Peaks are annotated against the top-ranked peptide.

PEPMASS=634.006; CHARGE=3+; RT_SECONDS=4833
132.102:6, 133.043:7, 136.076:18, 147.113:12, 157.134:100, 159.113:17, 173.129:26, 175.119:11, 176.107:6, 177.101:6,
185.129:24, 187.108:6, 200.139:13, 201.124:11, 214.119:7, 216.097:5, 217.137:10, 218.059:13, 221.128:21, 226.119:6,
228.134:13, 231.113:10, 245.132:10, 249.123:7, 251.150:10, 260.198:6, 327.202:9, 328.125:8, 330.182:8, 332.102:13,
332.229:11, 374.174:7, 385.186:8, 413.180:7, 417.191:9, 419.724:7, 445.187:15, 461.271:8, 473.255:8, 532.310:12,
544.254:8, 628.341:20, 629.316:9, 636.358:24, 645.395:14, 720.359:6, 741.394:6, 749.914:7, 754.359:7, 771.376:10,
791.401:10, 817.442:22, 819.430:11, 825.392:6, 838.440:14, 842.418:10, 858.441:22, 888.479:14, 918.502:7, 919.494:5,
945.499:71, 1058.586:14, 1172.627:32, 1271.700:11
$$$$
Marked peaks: y1 at 147.113, y3 at 332.229, y4 at 461.271, y5 at 532.310, y6 at 645.395, y8 at 817.442, y9 at 888.479, y10 at 945.499, y10²⁺ at 473.255, y11 at 1058.586, y12 at 1172.627, y13 at 1271.700, y13²⁺ at 636.358, y15²⁺ at 749.914, y17²⁺ at 858.441, b2 at 185.129, b8 at 842.418, y15-NH3²⁺ at 741.394, b8-NH3 at 825.392, a2 at 157.134, internal-NL-CO at 200.139, internal-VN at 214.119, internal-GC[+57.0215] at 218.059, internal-NL at 228.134, internal-NLV at 327.202, internal-GC[+57.0215]N at 332.102, internal-IGC[+57.0215]N at 445.187, Imm-C(cam) at 133.043
Interpretation: AIGC[+57.0215]NLVNIGAGDLAEGKK (0.99)
Modifications: carbamidomethylation on C4
Elemental formula: C80H138N24O27S
Theoretical neutral mass: 1898.9884 Da
Bonds covered: 13 of 18
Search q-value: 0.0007
Residues whose order the peaks leave open: A1-I2, G3-C4, N5-L6, G12-D13, G17-K18

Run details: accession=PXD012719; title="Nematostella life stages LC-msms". The sample derives from Nematostella vectensis. The sample was digested using trypsin. Data were collected with HCD fragmentation on Q Exactive.